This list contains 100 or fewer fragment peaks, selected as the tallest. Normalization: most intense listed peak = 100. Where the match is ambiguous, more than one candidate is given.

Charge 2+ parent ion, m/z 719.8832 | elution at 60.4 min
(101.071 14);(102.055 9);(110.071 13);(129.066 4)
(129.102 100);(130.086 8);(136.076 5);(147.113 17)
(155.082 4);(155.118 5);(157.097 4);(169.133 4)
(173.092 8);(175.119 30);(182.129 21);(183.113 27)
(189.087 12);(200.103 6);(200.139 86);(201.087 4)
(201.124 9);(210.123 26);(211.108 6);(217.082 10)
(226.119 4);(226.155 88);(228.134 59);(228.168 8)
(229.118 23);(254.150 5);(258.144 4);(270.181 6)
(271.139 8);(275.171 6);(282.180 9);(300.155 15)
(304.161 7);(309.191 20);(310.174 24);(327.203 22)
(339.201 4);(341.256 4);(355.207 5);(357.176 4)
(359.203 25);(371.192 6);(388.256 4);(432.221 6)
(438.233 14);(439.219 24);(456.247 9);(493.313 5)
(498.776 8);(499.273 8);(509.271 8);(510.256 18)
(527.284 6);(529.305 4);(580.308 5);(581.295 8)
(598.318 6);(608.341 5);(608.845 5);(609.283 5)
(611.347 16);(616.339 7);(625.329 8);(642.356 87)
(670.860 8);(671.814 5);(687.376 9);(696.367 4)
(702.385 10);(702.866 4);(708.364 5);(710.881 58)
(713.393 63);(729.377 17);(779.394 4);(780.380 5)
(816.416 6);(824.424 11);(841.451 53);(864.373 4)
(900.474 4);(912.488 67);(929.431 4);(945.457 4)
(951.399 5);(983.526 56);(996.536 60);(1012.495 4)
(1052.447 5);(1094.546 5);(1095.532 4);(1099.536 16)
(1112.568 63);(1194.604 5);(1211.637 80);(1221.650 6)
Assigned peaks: 101.07 [a1]; 102.06 [immonium E]; 173.09 [int. EA-28]; 175.12 [y1]; 200.10 [int. AQ]; 200.14 [a2]; 201.09 [int. EA]; 201.12 [int. VE-28]; 210.12 [b2-18]; 211.11 [b2-17]; 228.13 [b2]; 229.12 [int. VE]; 271.14 [int. AAQ]; 282.18 [int. API]; 300.16 [int. VEA]; 304.16 [y2]; 309.19 [b3-18]; 310.17 [b3-17]; 327.20 [b3]; 339.20 [int. PIQ]; 371.19 [int. IQE]; 432.22 [y3]; 438.23 [b4-18]; 439.22 [b4-17]; 456.25 [b4]; 509.27 [b5-18]; 510.26 [b5-17]; 527.28 [b5]; 580.31 [b6-18]; 581.30 [b6-17]; 598.32 [b6]; 625.33 [y5-17]; 642.36 [y5]; 696.37 [y6-17]; 708.36 [b7-18]; 710.88 [prec-18^2]; 713.39 [y6]; 780.38 [b8-17]; 824.42 [y7-17]; 841.45 [y7]; 912.49 [y8]; 983.53 [y9]; 1095.53 [y10-17]; 1112.57 [y10]; 1194.60 [y11-17]; 1211.64 [y11]
Interpretation: QVVEAAQAPIQER
Assignment confidence: very strong, 99%
Calculated monoisotopic mass: 1437.7576 Da | Precursor error: -4.0 ppm | Intensity explained: 63% | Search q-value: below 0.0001

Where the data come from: Species listed for the study: Homo sapiens and Mus musculus. Proteolytic enzyme: trypsin. Acquisition instrument: Q Exactive.